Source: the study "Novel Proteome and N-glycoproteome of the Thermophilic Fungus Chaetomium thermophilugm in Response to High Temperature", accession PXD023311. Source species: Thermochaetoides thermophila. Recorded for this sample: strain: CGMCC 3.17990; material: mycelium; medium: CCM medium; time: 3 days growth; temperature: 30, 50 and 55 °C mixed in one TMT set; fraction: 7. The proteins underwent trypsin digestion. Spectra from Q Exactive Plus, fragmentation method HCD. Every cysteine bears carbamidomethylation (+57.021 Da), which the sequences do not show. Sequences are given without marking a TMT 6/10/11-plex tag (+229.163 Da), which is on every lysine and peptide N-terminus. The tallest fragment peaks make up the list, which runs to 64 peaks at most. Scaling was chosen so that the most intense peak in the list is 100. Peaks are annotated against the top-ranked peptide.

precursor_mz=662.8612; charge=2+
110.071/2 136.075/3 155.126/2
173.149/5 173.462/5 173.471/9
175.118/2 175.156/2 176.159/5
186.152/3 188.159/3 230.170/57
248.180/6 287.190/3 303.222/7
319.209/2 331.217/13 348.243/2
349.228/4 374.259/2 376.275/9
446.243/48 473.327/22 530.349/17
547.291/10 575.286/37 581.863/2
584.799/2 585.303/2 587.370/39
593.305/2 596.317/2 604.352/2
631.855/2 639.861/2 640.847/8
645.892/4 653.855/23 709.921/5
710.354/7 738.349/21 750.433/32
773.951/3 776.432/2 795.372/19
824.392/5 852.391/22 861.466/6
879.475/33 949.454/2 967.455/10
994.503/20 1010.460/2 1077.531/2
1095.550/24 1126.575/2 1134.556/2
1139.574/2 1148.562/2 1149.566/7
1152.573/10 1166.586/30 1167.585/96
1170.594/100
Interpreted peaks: 376.275 (y1 +K); 473.327 (y2 +P); 530.349 (y3 +G); 587.370 (y4 +G); 750.433 (y5 +Y); 879.475 (y6 +E); 994.503 (y7 +D); 331.217 (b1 +T); 446.243 (b2 +D); 575.286 (b3 +E); 738.349 (b4 +Y); 795.372 (b5 +G); 852.391 (b6 +G); 861.466 (y6-18); 303.222 (a1); 547.291 (a3); 710.354 (a4); 824.392 (a6); 653.855 (p-18^2); 136.075 (imm(Y)); 230.170 (whole tag)
Interpretation: TDEYGGPK, 99%
Monoisotopic mass: 1323.7076 Da
Matched intensity: 54%
Backbone bonds with an ion: 7 of 7
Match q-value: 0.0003
From protein: NADH:flavin oxidoreductase/NADH oxidase N-terminal domain-containing protein (CTHT_0052870, G0SDS9)
Precursor neutral mass: 1323.708 Da